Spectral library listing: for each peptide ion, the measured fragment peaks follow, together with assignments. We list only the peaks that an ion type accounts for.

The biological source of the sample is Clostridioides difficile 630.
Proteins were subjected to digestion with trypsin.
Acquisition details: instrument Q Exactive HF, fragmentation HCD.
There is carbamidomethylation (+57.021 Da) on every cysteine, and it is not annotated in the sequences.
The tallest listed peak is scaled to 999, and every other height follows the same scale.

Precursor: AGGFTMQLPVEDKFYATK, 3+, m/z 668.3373
101.07 266 a2
104.05 106 imm. M
120.08 999 imm. F
129.07 258 b2
129.10 143 y1-H2O
130.09 93 y1-NH3
147.11 152 y1
186.09 223 b3
248.16 84 y2
262.12 29 internal GGF
319.20 45 y3
361.15 356 internal TMQ
363.16 31 internal GGFT
373.19 42 internal MQL
434.20 24 b5
441.20 28 internal PVED
474.24 45 internal TMQL
482.26 45 y4
550.79 28 y9²⁺
599.31 395 y10²⁺
629.33 131 y5
655.86 133 y11²⁺
675.29 25 b7-H2O
711.37 137 y12-NH3²⁺
716.36 46 internal PVEDKF
757.42 46 y6
785.40 47 y13²⁺
788.38 38 b8-H2O
872.45 48 y7
1001.49 216 y8
1100.56 85 y9
1179.59 37 y10-H2O
1197.62 929 y10
1310.70 87 y11
Assignment confidence: 0.99

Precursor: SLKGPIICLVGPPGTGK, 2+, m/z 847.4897
129.10 999 y1-H2O
130.09 153 y1-NH3
147.11 164 y1
173.13 143 a2
201.12 130 b2
204.13 63 y2
381.25 34 internal GPII
386.24 182 b4
459.26 62 y5
538.30 42 y6-H2O
556.31 403 y6
613.33 563 y7
712.40 167 y8
747.43 289 y15²⁺
985.51 233 y10
1081.65 63 b10
1098.60 70 y11
1308.75 147 y13
1365.76 270 y14
Assignment confidence: 0.99

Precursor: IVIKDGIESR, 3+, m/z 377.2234
158.09 49 y1-NH3
175.12 84 y1
185.17 708 a2
213.16 106 b2
242.19 101 internal IK
245.13 23 y2-NH3
262.15 278 y2
357.21 23 internal IKD
373.18 18 y3-H2O
391.19 166 y3
393.71 21 y7-H2O²⁺
394.20 124 y7-NH3²⁺
402.71 431 y7²⁺
459.26 85 y8²⁺
504.28 24 y4
543.29 22 y5-H2O
561.30 525 y5
658.31 25 y6-H2O
676.33 999 y6
786.41 26 y7-H2O
804.42 440 y7
917.50 27 y8
Assignment confidence: 0.99

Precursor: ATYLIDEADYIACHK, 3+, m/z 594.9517
102.06 77 imm. E
110.07 63 imm. H
129.10 71 y1-H2O
130.09 25 y1-NH3
136.08 999 imm. Y
145.10 167 a2
147.11 90 y1
173.09 124 b2
266.16 32 y2-H2O
284.17 97 y2
316.11 63 internal DEA
318.15 218 b3-H2O
336.15 61 b3
342.20 81 internal LID
358.16 59 internal IDE
396.20 24 y6²⁺
431.14 29 internal DEAD
444.20 99 y3
449.25 23 b4
515.24 220 y4
611.27 93 y10²⁺
628.33 103 y5
667.81 31 y11²⁺
791.39 150 y6
906.41 100 y7
977.45 172 y8
1106.51 26 y9
1221.52 229 y10
Assignment confidence: 0.99